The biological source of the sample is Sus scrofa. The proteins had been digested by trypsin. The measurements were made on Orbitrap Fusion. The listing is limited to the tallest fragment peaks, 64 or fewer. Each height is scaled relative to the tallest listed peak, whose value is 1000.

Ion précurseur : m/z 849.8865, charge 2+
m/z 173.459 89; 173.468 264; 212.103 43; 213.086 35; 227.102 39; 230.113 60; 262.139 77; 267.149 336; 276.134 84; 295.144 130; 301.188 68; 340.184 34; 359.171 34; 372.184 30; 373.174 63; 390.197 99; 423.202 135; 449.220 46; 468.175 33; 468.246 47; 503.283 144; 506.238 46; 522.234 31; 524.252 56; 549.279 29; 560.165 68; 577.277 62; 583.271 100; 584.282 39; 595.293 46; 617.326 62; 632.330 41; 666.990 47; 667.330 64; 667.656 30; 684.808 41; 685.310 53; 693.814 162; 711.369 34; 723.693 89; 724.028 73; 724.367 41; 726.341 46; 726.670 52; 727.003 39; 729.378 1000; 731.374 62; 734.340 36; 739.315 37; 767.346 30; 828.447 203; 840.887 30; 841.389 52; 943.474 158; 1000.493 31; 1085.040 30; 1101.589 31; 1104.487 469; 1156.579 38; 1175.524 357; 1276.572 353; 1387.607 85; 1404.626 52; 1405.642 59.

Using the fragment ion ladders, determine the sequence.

Precursor m/z 849.8865, charge 2+, neutral mass 1697.758 Da.

Take water plus a proton (19.018) as the start and read the y series from the C-terminus:
y2 262.139: +243.121 = maybe D + K, or R + S; order not shown
y3 390.197: +128.058 = Q
y4 503.283: +113.086 = L/I
y5 632.330: +129.047 = E
y6 729.378: +97.048 = P
y7 828.447: +99.069 = V
y8 943.474: +115.027 = D
y9 1104.487: +161.013 = C(+58.01)
y10 1175.524: +71.037 = A
y11 1276.572: +101.048 = T
y12 1404.626: +128.054 = Q
Intact peptide (MH+) less the final y ion: 294.14 = possibly F + F

Take a proton (1.007) as the start and read the b series from the N-terminus:
b2 295.144: +294.137 = possibly F + F
b3 423.202: +128.058 = Q
b4 524.252: +101.050 = T
b5 595.293: +71.041 = A

The steps fix (294.137 Da)QTAC(cm)DVPELQ(243.121 Da), where a mass stands for residues that they leave open. Leu and Ile weigh the same, so both are written L.

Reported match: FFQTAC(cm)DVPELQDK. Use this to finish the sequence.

294.137 = FF (calculated 294.137)
243.121 = DK (calculated 243.122)
The whole peptide comes to 1697.761 Da, against 1697.758 measured.

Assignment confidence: 0.99
Matched peaks: [(262.139, "y2"), (390.197, "y3"), (503.283, "y4"), (632.330, "y5"), (729.378, "y6"), (828.447, "y7"), (943.474, "y8"), (1104.487, "y9"), (1175.524, "y10"), (1276.572, "y11"), (1404.626, "y12"), (295.144, "b2"), (423.202, "b3"), (524.252, "b4"), (595.293, "b5"), (372.184, "y3-H2O"), (373.174, "y3-NH3"), (711.369, "y6-H2O"), (1387.607, "y12-NH3"), (693.814, "y12-H2O(2+)"), (767.346, "y13-H2O(2+)"), (506.238, "b4-H2O"), (577.277, "b5-H2O"), (267.149, "a2"), (840.887, "prec-H2O(2+)"), (212.103, "internal QT-H2O"), (227.102, "internal PE"), (230.113, "internal QT"), (276.134, "internal FQ"), (340.184, "internal PEL"), (468.246, "internal PELQ"), (583.271, "internal PELQD"), (841.389, "prec-H2O(2+) iso1"), (1405.642, "y12 iso1")]